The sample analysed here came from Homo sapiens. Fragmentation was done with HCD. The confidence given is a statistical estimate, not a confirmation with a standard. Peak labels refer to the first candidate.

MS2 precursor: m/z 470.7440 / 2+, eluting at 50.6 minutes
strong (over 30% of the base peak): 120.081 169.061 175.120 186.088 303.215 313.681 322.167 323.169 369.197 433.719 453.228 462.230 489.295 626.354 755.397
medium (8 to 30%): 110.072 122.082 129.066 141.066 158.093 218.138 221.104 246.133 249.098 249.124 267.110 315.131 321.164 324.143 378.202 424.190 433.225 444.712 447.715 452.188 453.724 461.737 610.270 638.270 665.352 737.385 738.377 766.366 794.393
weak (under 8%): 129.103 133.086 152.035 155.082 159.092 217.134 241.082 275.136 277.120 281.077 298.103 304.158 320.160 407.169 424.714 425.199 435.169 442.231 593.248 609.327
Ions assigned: [(110.072, "Imm-H"), (158.093, "a2"), (159.092, "Imm-W"), (169.061, "b2-NH3"), (175.120, "y1"), (186.088, "b2"), (249.098, "int EH-H2O"), (267.110, "int EH"), (298.103, "b3-NH3"), (303.215, "y2"), (313.681, "y4++"), (315.131, "b3"), (369.197, "y5-H2O++"), (378.202, "y5++"), (433.225, "y6-H2O++"), (433.719, "y6-NH3++"), (442.231, "y6++"), (452.188, "b4"), (461.737, "precursor-H2O++"), (462.230, "precursor-NH3++"), (489.295, "y3"), (609.327, "y4-NH3"), (626.354, "y4"), (638.270, "b5"), (737.385, "y5-H2O"), (738.377, "y5-NH3"), (755.397, "y5"), (766.366, "b6")]
Ranked matches: {"GQEHWKR": 0.99}
PTMs: none
Calculated mass: 939.4675 Da
Precursor mass error: +6.3 ppm
Share of listed intensity explained: 67%
Organism: Homo sapiens
Neutral mass: 939.473 Da
Order not shown by the fragments: none